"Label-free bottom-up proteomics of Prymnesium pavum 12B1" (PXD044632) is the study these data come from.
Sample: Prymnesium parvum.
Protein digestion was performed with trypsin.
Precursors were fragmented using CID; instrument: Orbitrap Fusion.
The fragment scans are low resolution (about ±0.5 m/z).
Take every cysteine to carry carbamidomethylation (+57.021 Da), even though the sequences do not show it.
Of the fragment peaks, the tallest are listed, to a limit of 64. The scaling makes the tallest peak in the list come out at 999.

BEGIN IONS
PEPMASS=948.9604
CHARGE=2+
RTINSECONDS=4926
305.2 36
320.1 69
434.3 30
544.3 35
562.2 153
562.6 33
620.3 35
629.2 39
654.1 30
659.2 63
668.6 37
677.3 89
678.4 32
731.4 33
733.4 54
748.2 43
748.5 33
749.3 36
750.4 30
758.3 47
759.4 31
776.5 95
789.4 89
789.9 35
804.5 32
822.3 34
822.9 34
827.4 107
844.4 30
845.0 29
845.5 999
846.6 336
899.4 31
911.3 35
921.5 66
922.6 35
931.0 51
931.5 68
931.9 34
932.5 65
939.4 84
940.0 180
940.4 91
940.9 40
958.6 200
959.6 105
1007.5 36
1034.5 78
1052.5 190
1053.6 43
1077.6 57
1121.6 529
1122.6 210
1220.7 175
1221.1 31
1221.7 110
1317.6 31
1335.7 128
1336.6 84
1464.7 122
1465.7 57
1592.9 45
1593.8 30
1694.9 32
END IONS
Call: FGDIEDVYLPADKETGK
Chance of being right: 99%
Other candidates: none close
PTMs: none
Bond coverage: 10 of 16
Protein's organism: Prymnesium parvum
Neutral mass: 1895.906 Da
Assignments: 305.2 = y3, 434.3 = y4, 748.5 = y7, 845.5 = y8, 958.6 = y9, 1121.6 = y10, 1220.7 = y11, 1335.7 = y12, 1464.7 = y13, 789.4 = y14++, 320.1 = b3, 776.5 = b7, 939.4 = b8, 1052.5 = b9, 1592.9 = b14, 731.4 = y7-NH3, 827.4 = y8-H2O, 758.3 = b7-H2O, 921.5 = b8-H2O, 1034.5 = b9-H2O, 562.2 = b5 or y5, 677.3 = b6 or y6, 940.0 = p-H2O++, 846.6 = y8 isotope, 922.6 = b8-H2O isotope, 959.6 = y9 isotope, 1053.6 = b9 isotope, 1122.6 = y10 isotope, 1336.6 = y12 isotope, 1465.7 = y13 isotope, 1593.8 = b14 isotope